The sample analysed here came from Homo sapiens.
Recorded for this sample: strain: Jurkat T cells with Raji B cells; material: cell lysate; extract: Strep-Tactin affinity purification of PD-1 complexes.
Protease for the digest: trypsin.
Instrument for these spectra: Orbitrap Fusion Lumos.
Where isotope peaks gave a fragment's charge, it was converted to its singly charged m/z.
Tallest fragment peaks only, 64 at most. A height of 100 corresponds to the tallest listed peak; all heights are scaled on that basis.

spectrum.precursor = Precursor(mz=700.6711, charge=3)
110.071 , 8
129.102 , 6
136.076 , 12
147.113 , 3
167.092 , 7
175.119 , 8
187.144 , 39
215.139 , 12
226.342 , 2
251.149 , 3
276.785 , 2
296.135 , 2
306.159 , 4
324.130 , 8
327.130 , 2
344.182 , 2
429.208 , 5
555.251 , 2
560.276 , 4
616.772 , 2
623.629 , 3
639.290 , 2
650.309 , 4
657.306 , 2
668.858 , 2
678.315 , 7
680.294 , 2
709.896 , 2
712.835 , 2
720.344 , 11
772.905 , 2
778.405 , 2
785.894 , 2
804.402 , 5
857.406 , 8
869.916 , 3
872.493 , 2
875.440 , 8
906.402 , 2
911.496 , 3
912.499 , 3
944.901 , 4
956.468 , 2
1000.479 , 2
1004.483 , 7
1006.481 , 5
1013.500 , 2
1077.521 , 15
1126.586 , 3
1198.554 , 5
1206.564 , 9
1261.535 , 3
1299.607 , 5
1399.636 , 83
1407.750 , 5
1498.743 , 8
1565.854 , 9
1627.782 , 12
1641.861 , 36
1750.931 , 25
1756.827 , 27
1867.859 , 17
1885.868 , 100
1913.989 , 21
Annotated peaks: 110.07: Imm-H | 175.12: y1 | 187.14: a2 | 215.14: b2 | 296.14: internal-TH(cam) | 306.16: y2 | 324.13: internal-H(cam)E | 344.18: b3 | 650.31: y10^2+ | 712.84: b12^2+ | 804.40: y6 | 869.92: y14-18^2+ | 875.44: y7 | 1004.48: y8 | 1198.55: y9 | 1299.61: y10 | 1498.74: y12 | 1627.78: y13 | 1756.83: y14 | 1867.86: y15-18 | 1885.87: y15
Candidate peptides:
1. TLEEEAKTH(cam)EAQIQEMR (90%)
Modifications: carbamidomethylation on H9
Molecular formula: C86H142N26O33S
Calculated monoisotopic mass: 2098.9953 Da
Mass error: -1.8 ppm
Share of listed intensity explained: 47%
Backbone bonds with an ion: 12 of 16
Protein match: Myosin-9 (MYH9, P35579)
Residues: 1175-1191
Order taken from the database: T1-L2, A6-K7, I13-E15